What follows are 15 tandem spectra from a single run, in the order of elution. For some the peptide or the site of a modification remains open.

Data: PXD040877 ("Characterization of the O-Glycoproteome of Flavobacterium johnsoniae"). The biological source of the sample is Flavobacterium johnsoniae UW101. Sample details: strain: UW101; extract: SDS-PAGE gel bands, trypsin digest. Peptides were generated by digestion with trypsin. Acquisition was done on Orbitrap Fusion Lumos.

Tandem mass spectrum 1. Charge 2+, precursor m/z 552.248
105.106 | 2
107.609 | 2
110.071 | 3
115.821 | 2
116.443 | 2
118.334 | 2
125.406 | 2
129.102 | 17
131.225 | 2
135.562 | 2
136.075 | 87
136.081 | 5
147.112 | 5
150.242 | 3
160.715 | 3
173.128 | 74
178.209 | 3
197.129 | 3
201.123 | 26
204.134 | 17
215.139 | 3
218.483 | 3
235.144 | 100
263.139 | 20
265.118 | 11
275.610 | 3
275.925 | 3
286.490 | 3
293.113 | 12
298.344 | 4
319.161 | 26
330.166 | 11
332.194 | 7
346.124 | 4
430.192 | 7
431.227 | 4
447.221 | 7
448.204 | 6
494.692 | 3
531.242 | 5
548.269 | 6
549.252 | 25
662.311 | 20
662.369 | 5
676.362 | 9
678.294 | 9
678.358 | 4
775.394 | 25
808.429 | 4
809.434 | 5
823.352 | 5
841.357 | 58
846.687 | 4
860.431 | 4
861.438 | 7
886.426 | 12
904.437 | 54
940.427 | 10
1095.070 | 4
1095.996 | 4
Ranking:
- YVYETEN[Deamidated]GK, 99%
PTMs: deamidation on N7 | Protein's organism: Flavobacterium johnsoniae
Peak labels: 147.11 = y1 | 204.13 = y2 | 319.16 = y3 | 448.20 = y4 | 549.25 = y5 | 678.29 = y6 | 841.36 = y7 | 940.43 = y8 | 263.14 = b2 | 129.10 = y1-H2O | 430.19 = y4-H2O | 531.24 = y5-H2O | 823.35 = y7-H2O | 235.14 = a2 | 265.12 = int(YE-CO) | 293.11 = int(YE) | 346.12 = int(TEN[Deamidated]) | 136.08 = immonium Y

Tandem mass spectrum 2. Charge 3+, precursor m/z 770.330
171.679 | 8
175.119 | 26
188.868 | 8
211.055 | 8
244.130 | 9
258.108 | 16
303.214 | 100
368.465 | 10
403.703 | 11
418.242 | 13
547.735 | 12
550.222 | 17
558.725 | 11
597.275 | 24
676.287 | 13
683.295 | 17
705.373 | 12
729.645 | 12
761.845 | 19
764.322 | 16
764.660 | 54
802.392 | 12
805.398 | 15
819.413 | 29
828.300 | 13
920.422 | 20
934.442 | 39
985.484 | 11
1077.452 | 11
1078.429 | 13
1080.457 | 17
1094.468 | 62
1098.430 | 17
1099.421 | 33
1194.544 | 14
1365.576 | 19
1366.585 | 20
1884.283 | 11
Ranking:
- QEDKDGDGVGDVC[Carbamidomethyl]DNC[Propionamide]IDKR, 75%
- other, 25%
Peak labels: 175.12 = y1 | 303.21 = y2 | 418.24 = y3 | 705.37 = y5 | 819.41 = y6 | 934.44 = y7 | 1094.47 = y8 | 547.74 = y8++ | 597.28 = y9++ | 1365.58 = y11 | 683.30 = y11++ | 258.11 = b2 | 558.73 = b11++ | 802.39 = y6-NH3 | 1077.45 = y8-NH3 | 828.30 = b8-NH3 | 1098.43 = b11-H2O | 1099.42 = b11-NH3 | 764.32 = precursor-H2O+++ | 764.66 = precursor-NH3+++ | 244.13 = int(DK) | 1366.59 = y11 isotope

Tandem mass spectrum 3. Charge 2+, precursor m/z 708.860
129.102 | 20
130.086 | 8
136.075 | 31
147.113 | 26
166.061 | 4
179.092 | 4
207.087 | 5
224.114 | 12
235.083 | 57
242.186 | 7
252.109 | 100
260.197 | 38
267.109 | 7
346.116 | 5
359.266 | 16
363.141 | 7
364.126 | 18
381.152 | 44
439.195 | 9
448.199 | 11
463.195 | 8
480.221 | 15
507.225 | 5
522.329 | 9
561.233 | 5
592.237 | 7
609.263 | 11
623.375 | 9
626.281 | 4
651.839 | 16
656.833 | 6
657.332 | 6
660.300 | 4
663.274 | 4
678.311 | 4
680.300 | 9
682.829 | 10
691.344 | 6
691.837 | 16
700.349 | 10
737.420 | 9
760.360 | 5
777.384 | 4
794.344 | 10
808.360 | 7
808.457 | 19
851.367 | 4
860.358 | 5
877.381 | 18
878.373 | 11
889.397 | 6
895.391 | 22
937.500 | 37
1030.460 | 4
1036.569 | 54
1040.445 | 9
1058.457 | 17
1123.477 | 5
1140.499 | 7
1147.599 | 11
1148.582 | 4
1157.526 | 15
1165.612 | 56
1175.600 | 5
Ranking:
- NHEVEANTYVLK, 99%
PTMs: none | Protein's organism: Flavobacterium johnsoniae
Peak labels: 147.11 = y1 | 260.20 = y2 | 359.27 = y3 | 522.33 = y4 | 623.38 = y5 | 737.42 = y6 | 808.46 = y7 | 937.50 = y8 | 1036.57 = y9 | 1165.61 = y10 | 651.84 = y11++ | 252.11 = b2 | 381.15 = b3 | 480.22 = b4 | 609.26 = b5 | 680.30 = b6 | 794.34 = b7 | 895.39 = b8 | 448.20 = b8++ | 1058.46 = b9 | 1157.53 = b10 | 129.10 = y1-H2O | 130.09 = y1-NH3 | 242.19 = y2-H2O | 1147.60 = y10-H2O | 1148.58 = y10-NH3 | 235.08 = b2-NH3 | 363.14 = b3-H2O | 364.13 = b3-NH3 | 463.20 = b4-NH3 | 592.24 = b5-NH3 | 663.27 = b6-NH3 | 877.38 = b8-H2O | 439.20 = b8-H2O++ | 1040.45 = b9-H2O | 1140.50 = b10-NH3 | 224.11 = a2 | 1030.46 = a9 | 700.35 = precursor-NH3++ | 267.11 = int(HE) | 136.08 = immonium Y

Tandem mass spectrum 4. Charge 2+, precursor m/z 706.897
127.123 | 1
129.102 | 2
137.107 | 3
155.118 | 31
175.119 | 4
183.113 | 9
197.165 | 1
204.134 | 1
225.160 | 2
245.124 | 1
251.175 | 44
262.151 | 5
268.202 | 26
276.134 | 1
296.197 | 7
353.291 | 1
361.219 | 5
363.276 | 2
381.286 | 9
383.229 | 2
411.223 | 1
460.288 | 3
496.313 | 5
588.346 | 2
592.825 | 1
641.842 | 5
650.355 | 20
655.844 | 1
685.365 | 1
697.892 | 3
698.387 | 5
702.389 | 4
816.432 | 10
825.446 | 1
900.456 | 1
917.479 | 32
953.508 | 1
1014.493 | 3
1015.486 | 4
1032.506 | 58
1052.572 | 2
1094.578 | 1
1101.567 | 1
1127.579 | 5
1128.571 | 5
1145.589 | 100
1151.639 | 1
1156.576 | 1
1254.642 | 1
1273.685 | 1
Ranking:
- [Delta:H(2)C(2)]-IKIDTNNQVVSR, 80%
- other, 20%
Peak labels: 175.12 = y1 | 262.15 = y2 | 361.22 = y3 | 460.29 = y4 | 588.35 = y5 | 702.39 = y6 | 816.43 = y7 | 917.48 = y8 | 1032.51 = y9 | 1145.59 = y10 | 1273.69 = y11 | 268.20 = b2 | 381.29 = b3 | 496.31 = b4 | 825.45 = b7 | 953.51 = b8 | 1052.57 = b9 | 1151.64 = b10 | 245.12 = y2-NH3 | 685.37 = y6-NH3 | 900.46 = y8-NH3 | 1014.49 = y9-H2O | 1015.49 = y9-NH3 | 1127.58 = y10-H2O | 1128.57 = y10-NH3 | 251.18 = b2-NH3 | 363.28 = b3-H2O | 353.29 = a3 | 697.89 = precursor-H2O++ | 698.39 = precursor-NH3++

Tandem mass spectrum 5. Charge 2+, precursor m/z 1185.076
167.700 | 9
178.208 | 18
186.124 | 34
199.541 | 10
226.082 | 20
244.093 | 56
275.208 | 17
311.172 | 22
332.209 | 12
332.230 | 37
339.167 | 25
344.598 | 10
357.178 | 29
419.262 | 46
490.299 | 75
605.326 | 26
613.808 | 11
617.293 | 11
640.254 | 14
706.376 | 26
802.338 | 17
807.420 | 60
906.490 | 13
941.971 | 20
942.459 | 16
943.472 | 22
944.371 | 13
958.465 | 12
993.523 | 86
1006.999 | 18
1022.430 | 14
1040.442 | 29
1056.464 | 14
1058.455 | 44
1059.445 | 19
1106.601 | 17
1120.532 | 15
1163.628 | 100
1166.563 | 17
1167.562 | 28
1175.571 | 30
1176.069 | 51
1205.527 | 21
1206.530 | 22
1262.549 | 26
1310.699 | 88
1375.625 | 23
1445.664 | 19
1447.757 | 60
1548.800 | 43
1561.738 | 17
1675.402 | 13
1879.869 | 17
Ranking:
- ENIEGNYTHFGISVTTDASGKK as its M+1 isotope, 99%
PTMs: none | Protein's organism: Flavobacterium johnsoniae
Peak labels: 275.21 = y2 | 332.23 = y3 | 419.26 = y4 | 490.30 = y5 | 605.33 = y6 | 706.38 = y7 | 807.42 = y8 | 906.49 = y9 | 993.52 = y10 | 1106.60 = y11 | 1163.63 = y12 | 1310.70 = y13 | 1447.76 = y14 | 1548.80 = y15 | 941.97 = y18++ | 244.09 = b2 | 357.18 = b3 | 1058.46 = b9 | 1205.53 = b10 | 1262.55 = b11 | 1375.63 = b12 | 1561.74 = b14 | 226.08 = b2-H2O | 339.17 = b3-H2O | 640.25 = b6-NH3 | 802.34 = b7-H2O | 1040.44 = b9-H2O | 1175.57 = precursor-H2O++ | 1176.07 = precursor-NH3++ | 186.12 = int(GK) | 1206.53 = b10 isotope

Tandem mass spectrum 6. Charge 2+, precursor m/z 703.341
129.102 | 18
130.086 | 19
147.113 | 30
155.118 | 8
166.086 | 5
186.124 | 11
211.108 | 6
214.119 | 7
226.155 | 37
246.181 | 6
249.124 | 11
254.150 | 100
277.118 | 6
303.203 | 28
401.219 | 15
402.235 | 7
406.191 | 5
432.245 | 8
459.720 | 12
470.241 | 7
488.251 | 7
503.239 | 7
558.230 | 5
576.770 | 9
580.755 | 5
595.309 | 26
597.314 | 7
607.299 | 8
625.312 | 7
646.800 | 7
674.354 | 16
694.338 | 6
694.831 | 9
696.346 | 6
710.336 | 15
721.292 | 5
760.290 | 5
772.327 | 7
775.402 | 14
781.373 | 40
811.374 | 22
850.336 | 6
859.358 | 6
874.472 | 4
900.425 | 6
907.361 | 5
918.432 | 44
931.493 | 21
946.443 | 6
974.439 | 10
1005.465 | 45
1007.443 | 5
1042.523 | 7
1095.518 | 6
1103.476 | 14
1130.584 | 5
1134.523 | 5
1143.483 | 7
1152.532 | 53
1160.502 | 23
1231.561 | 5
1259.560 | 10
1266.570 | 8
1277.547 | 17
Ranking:
- [Delta:H(2)C(2)]-INFSHADYEGVK, 60%
- other, 40%
Peak labels: 147.11 = y1 | 246.18 = y2 | 303.20 = y3 | 432.25 = y4 | 595.31 = y5 | 710.34 = y6 | 781.37 = y7 | 918.43 = y8 | 459.72 = y8++ | 1005.47 = y9 | 503.24 = y9++ | 1152.53 = y10 | 576.77 = y10++ | 1266.57 = y11 | 254.15 = b2 | 401.22 = b3 | 488.25 = b4 | 625.31 = b5 | 696.35 = b6 | 811.37 = b7 | 406.19 = b7++ | 974.44 = b8 | 1103.48 = b9 | 1160.50 = b10 | 580.76 = b10++ | 1259.56 = b11 | 129.10 = y1-H2O | 130.09 = y1-NH3 | 900.43 = y8-H2O | 1134.52 = y10-H2O | 470.24 = b4-H2O | 607.30 = b5-H2O | 1143.48 = b10-NH3 | 226.16 = a2 | 597.31 = a5 | 946.44 = a8 | 694.34 = precursor-H2O++ | 694.83 = precursor-NH3++

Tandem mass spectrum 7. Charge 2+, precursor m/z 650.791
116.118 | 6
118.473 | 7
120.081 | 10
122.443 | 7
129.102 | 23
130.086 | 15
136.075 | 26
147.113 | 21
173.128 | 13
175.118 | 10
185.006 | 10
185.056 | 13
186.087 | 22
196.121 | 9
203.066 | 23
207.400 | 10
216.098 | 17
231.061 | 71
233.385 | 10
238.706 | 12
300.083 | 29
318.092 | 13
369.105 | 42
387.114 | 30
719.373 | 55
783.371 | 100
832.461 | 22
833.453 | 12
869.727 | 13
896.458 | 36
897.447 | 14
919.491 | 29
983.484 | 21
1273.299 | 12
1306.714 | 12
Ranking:
- DDSSIGW[Dioxidation]M[Oxidation]ITK, 85%
- other, 15%
PTMs: dioxidation on W7 and oxidation on M8
Peak labels: 147.11 = y1 | 783.37 = y6 | 896.46 = y7 | 983.48 = y8 | 231.06 = b2 | 318.09 = b3 | 129.10 = y1-H2O | 130.09 = y1-NH3 | 719.37 = y6-CH4SO | 832.46 = y7-CH4SO | 919.49 = y8-CH4SO | 300.08 = b3-H2O | 387.11 = b4-H2O | 203.07 = a2

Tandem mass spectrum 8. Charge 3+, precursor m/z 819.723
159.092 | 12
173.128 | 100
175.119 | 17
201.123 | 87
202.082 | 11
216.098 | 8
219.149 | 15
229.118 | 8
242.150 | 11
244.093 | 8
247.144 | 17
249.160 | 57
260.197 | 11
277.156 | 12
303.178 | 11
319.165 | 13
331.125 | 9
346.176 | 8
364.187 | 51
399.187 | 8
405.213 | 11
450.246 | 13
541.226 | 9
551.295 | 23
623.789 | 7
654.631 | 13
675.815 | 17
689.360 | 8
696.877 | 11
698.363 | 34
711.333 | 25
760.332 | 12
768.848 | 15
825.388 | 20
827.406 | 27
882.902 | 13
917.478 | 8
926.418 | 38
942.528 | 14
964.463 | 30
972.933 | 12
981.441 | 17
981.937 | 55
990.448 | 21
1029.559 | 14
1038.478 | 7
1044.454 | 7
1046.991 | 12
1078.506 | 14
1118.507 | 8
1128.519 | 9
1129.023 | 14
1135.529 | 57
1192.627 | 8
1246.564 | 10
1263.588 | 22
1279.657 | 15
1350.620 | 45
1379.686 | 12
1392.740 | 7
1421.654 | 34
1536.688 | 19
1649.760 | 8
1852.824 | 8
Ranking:
- TVYIQSDLDASQGNHEFTFQR as its M+1 isotope, 99%
PTMs: none | Protein's organism: Flavobacterium johnsoniae
Peak labels: 175.12 = y1 | 303.18 = y2 | 450.25 = y3 | 551.30 = y4 | 698.36 = y5 | 827.41 = y6 | 964.46 = y7 | 1078.51 = y8 | 1135.53 = y9 | 1263.59 = y10 | 1350.62 = y11 | 675.82 = y11++ | 1421.65 = y12 | 711.33 = y12++ | 1536.69 = y13 | 768.85 = y13++ | 1649.76 = y14 | 825.39 = y14++ | 882.90 = y15++ | 926.42 = y16++ | 990.45 = y17++ | 1046.99 = y18++ | 1128.52 = y19++ | 201.12 = b2 | 364.19 = b3 | 1118.51 = y9-NH3 | 1246.56 = y10-NH3 | 623.79 = y10-NH3++ | 760.33 = y13-NH3++ | 981.44 = y17-H2O++ | 981.94 = y17-NH3++ | 1038.48 = y18-NH3++ | 346.18 = b3-H2O | 173.13 = a2 | 216.10 = int(QS) | 229.12 = int(DL) | 242.15 = int(IQ) | 249.16 = int(YI-CO) | 277.16 = int(YI) | 331.13 = int(QSD) | 405.21 = int(YIQ) | 1129.02 = y19++ isotope

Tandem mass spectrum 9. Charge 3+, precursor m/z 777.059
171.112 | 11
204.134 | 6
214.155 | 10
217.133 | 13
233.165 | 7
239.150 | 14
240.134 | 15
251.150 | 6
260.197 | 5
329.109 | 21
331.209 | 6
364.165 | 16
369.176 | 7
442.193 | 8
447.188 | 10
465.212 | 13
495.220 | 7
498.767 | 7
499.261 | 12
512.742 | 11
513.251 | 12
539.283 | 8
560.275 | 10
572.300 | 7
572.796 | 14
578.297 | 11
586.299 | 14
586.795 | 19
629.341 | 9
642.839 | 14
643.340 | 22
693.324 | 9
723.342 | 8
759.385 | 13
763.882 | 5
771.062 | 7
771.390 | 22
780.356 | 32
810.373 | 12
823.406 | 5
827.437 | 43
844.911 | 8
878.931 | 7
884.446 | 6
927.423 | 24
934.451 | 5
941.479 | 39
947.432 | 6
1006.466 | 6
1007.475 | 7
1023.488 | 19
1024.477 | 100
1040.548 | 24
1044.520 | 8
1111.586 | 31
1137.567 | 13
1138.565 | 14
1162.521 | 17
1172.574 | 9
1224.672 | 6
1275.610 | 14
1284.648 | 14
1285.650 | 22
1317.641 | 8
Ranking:
- QKEYKDHLFLPFSDLTC[Carbamidomethyl]GK as its M+3 isotope, 99%
PTMs: carbamidomethylation on C17 | Protein's organism: Flavobacterium johnsoniae
Peak labels: 204.13 = y2 | 364.17 = y3 | 465.21 = y4 | 578.30 = y5 | 693.32 = y6 | 780.36 = y7 | 927.42 = y8 | 1024.48 = y9 | 512.74 = y9++ | 1137.57 = y10 | 1006.47 = y9-H2O | 560.28 = y10-H2O++ | 239.15 = b2-H2O | 240.13 = b2-NH3 | 369.18 = b3-NH3 | 513.25 = b8-NH3++ | 1172.57 = b9-NH3 | 586.30 = b9-H2O++ | 586.80 = b9-NH3++ | 1285.65 = b10-NH3 | 642.84 = b10-H2O++ | 251.15 = int(HL) | 447.19 = int(PFSD) | 643.34 = b10-H2O++ isotope | 1007.48 = y9-H2O isotope | 1138.57 = y10 isotope

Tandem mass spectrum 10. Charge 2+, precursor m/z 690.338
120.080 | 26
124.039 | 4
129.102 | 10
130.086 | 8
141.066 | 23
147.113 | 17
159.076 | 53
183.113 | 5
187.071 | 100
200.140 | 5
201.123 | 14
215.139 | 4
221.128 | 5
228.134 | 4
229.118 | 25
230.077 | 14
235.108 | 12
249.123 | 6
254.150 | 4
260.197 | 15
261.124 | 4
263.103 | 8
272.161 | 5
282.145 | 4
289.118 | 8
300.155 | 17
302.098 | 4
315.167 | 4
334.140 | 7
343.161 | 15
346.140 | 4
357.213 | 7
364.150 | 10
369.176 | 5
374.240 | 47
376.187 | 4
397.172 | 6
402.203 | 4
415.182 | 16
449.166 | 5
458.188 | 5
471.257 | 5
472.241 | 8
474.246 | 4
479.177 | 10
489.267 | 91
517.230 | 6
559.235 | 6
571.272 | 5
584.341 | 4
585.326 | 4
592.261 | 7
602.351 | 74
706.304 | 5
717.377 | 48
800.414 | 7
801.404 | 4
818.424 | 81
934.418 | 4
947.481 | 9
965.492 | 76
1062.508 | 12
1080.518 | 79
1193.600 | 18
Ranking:
- GELDFTDIN[Deamidated]NIK, 98%
PTMs: deamidation on N9 | Protein's organism: Flavobacterium johnsoniae
Peak labels: 147.11 = y1 | 260.20 = y2 | 374.24 = y3 | 489.27 = y4 | 602.35 = y5 | 717.38 = y6 | 818.42 = y7 | 965.49 = y8 | 1080.52 = y9 | 1193.60 = y10 | 187.07 = b2 | 300.16 = b3 | 415.18 = b4 | 129.10 = y1-H2O | 130.09 = y1-NH3 | 357.21 = y3-NH3 | 471.26 = y4-H2O | 472.24 = y4-NH3 | 585.33 = y5-NH3 | 800.41 = y7-H2O | 801.40 = y7-NH3 | 947.48 = y8-H2O | 474.25 = y8-H2O++ | 1062.51 = y9-H2O | 282.15 = b3-H2O | 397.17 = b4-H2O | 159.08 = a2 | 272.16 = a3 | 200.14 = int(NI-CO) | 201.12 = int(LD-CO) | 221.13 = int(FT-CO) | 228.13 = int(NI) | 229.12 = int(LD) | 230.08 = int(N[Deamidated]N) | 235.11 = int(DF-CO) | 249.12 = int(FT) | 263.10 = int(DF) | 343.16 = int(IN[Deamidated]N) | 346.14 = int(DFT-H2O) | 364.15 = int(DFT) | 376.19 = int(LDF) | 458.19 = int(DIN[Deamidated]N) | 479.18 = int(DFTD) | 120.08 = immonium F

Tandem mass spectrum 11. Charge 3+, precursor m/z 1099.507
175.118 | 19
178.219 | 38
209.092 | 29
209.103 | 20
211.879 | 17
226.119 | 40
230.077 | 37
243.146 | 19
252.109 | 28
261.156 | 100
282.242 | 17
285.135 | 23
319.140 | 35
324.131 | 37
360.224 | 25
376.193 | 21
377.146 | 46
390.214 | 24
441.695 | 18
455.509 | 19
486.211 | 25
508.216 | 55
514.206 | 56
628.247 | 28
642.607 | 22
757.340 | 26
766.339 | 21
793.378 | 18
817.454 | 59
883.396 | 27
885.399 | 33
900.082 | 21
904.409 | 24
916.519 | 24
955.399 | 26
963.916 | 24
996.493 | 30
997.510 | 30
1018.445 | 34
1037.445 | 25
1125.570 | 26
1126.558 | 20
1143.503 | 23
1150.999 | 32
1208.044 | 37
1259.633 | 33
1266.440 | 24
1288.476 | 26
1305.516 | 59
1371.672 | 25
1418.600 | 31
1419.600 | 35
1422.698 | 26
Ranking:
- NDFHNKFNN[Deamidated]GDIPSHADFVEIFDNFVNK as its M+1 isotope, 40%
- NDFHNKFN[Deamidated]NGDIPSHADFVEIFDNFVNK as its M+1 isotope, 35%
- NDFHNKFNNGDIPSHADFVEIFDN[Deamidated]FVNK as its M+1 isotope, 5%
- other, 20%
Protein's organism: Flavobacterium johnsoniae
Peak labels for the leading candidate: 261.16 = y2 | 360.22 = y3 | 1125.57 = y9 | 996.49 = y17++ | 230.08 = b2 | 377.15 = b3 | 514.21 = b4 | 628.25 = b5 | 243.15 = y2-H2O | 885.40 = b7-H2O | 486.21 = a4 | 324.13 = int(HAD) | 390.21 = int(NKF) | 508.22 = int(PSHAD)

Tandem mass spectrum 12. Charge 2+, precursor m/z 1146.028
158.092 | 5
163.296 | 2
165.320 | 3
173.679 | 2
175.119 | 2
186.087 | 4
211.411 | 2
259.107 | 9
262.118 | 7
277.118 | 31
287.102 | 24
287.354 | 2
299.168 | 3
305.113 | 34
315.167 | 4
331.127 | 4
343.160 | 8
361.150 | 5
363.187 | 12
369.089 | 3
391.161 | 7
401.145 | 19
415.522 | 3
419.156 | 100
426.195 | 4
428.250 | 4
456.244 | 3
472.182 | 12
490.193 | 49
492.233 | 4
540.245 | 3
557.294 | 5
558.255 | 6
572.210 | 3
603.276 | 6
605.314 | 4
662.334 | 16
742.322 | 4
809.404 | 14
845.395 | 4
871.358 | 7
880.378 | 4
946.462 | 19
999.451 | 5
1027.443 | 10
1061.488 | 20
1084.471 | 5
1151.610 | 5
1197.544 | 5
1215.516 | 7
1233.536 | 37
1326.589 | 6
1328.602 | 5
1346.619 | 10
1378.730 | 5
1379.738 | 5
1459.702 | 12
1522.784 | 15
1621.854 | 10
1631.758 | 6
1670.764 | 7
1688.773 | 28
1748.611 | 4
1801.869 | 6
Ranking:
- [Acetyl]-DFNAIGGDLIGDDHFGLESEK, 85%
- other, 15%
PTMs: acetylation on the N-terminus | Protein's organism: Flavobacterium johnsoniae
Peak labels: 363.19 = y3 | 492.23 = y4 | 605.31 = y5 | 662.33 = y6 | 809.40 = y7 | 946.46 = y8 | 1061.49 = y9 | 1233.54 = y11 | 1346.62 = y12 | 1459.70 = y13 | 1631.76 = y15 | 1688.77 = y16 | 1801.87 = y17 | 305.11 = b2 | 419.16 = b3 | 490.19 = b4 | 603.28 = b5 | 1215.52 = y11-H2O | 1328.60 = y12-H2O | 1670.76 = y16-H2O | 287.10 = b2-H2O | 401.15 = b3-H2O | 472.18 = b4-H2O | 999.45 = b19-H2O++ | 277.12 = a2 | 391.16 = a3 | 158.09 = int(NA-CO) | 186.09 = int(NA) | 262.12 = int(FN) | 343.16 = int(IGGD)

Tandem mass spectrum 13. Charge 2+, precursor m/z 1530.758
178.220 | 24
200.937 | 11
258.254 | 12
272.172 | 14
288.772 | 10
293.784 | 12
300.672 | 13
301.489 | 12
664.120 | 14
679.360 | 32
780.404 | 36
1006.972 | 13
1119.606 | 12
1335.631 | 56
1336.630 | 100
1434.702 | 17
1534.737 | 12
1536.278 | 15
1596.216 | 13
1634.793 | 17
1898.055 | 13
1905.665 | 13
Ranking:
- IYQASTSELYGLVQ[Deamidated]AVPQSENTPFYPR as its M+1 isotope, 35%
- IYQASTSELYGLVQAVPQSEN[Deamidated]TPFYPR as its M+1 isotope, 15%
- other, 50%
Peak labels for the leading candidate: 272.17 = y2 | 679.36 = y5 | 780.40 = y6 | 1335.63 = y11 | 1434.70 = y12 | 1634.79 = y14 | 1336.63 = y11 isotope

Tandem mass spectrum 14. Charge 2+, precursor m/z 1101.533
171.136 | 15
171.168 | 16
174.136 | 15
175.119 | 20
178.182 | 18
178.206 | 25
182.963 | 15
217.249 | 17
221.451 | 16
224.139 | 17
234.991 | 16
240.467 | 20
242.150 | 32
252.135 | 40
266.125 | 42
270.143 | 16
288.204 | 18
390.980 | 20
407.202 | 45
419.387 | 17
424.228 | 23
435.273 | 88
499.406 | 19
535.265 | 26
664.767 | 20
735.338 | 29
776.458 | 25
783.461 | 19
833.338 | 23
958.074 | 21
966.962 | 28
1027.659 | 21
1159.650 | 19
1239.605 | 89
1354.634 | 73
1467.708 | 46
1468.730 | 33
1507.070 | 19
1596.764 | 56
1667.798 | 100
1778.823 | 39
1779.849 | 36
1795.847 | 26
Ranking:
- [Acetyl]-NIHQAEIDSSC[Carbamidomethyl]ELIDFLR, 85%
- other, 15%
PTMs: acetylation on the N-terminus and carbamidomethylation on C11 | Protein's organism: Flavobacterium johnsoniae
Peak labels: 175.12 = y1 | 288.20 = y2 | 435.27 = y3 | 776.46 = y6 | 1239.61 = y10 | 1354.63 = y11 | 1467.71 = y12 | 1596.76 = y13 | 1667.80 = y14 | 1795.85 = y15 | 966.96 = y16++ | 270.14 = b2 | 407.20 = b3 | 535.27 = b4 | 735.34 = b6 | 1778.82 = y15-NH3 | 252.14 = b2-H2O | 242.15 = a2 | 266.13 = int(HQ)

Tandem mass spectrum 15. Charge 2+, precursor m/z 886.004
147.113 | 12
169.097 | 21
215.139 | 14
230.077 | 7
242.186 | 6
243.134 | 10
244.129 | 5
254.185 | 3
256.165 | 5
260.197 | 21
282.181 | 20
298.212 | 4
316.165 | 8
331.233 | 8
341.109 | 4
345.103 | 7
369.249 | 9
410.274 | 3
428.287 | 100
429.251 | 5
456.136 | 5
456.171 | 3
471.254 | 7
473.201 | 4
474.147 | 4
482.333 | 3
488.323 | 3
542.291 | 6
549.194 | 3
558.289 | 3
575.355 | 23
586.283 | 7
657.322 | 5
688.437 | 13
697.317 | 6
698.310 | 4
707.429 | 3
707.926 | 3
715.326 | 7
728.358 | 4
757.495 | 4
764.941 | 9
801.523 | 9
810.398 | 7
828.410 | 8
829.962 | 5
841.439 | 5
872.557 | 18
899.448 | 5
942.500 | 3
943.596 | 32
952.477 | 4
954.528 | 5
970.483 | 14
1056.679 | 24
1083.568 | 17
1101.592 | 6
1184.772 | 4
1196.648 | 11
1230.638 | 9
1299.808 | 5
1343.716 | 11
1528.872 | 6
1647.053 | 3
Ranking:
- IEN[Deamidated]NDKLAALLFPALK, 55%
- IENN[Deamidated]DKLAALLFPALK, 45%
Protein's organism: Flavobacterium johnsoniae
Peak labels for the leading candidate: 147.11 = y1 | 260.20 = y2 | 331.23 = y3 | 428.29 = y4 | 575.36 = y5 | 688.44 = y6 | 801.52 = y7 | 872.56 = y8 | 943.60 = y9 | 1056.68 = y10 | 1184.77 = y11 | 1299.81 = y12 | 707.43 = y13++ | 1528.87 = y14 | 764.94 = y14++ | 243.13 = b2 | 715.33 = b6 | 828.41 = b7 | 899.45 = b8 | 970.48 = b9 | 1083.57 = b10 | 542.29 = b10++ | 1196.65 = b11 | 1343.72 = b12 | 242.19 = y2-H2O | 410.27 = y4-H2O | 697.32 = b6-H2O | 810.40 = b7-H2O | 952.48 = b9-H2O | 215.14 = a2 | 169.10 = int(PA) | 230.08 = int(N[Deamidated]N) | 244.13 = int(DK) | 256.17 = int(LAA) | 282.18 = int(PAL) | 298.21 = int(ALL) | 316.17 = int(FPA) | 345.10 = int(N[Deamidated]ND) | 369.25 = int(LAAL) | 429.25 = int(LFPA) | 471.25 = int(NDKL) | 473.20 = int(N[Deamidated]NDK) | 474.15 = int(EN[Deamidated]ND) | 707.93 = y13++ isotope